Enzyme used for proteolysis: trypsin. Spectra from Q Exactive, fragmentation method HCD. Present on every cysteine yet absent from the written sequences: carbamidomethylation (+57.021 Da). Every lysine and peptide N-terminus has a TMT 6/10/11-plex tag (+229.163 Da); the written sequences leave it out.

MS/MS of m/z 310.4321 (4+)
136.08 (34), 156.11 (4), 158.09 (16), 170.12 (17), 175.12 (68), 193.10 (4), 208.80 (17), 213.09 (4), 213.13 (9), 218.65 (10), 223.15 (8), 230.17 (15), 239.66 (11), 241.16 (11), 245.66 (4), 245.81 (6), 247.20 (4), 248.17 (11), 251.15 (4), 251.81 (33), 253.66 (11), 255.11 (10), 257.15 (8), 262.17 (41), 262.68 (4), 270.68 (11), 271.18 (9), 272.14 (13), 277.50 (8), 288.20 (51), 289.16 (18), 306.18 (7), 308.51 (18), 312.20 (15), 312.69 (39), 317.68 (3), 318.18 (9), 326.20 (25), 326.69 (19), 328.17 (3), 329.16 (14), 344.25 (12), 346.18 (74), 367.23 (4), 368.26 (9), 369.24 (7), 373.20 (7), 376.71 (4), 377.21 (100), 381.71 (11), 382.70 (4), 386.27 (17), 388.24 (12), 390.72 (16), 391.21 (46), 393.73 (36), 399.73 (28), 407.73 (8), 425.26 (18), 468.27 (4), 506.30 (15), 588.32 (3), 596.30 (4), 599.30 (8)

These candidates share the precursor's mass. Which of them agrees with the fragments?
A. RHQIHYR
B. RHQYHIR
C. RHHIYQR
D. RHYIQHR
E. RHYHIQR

Option B.

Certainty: 99%
Fragment matches: 136.08 is immonium Y, 158.09 is y1-NH3+, 175.12 is y1+, 213.13 is y3++, 230.17 is tag ion, 253.66 is b2-NH3++, 262.17 is b2++, 271.18 is y2-NH3+, 288.20 is y2+, 306.18 is parent-NH3++++, 317.68 is b3-NH3++, 326.20 is b3++, 386.27 is b1+, 407.73 is b4++, 425.26 is y3+, 506.30 is b2-NH3+, 588.32 is y4+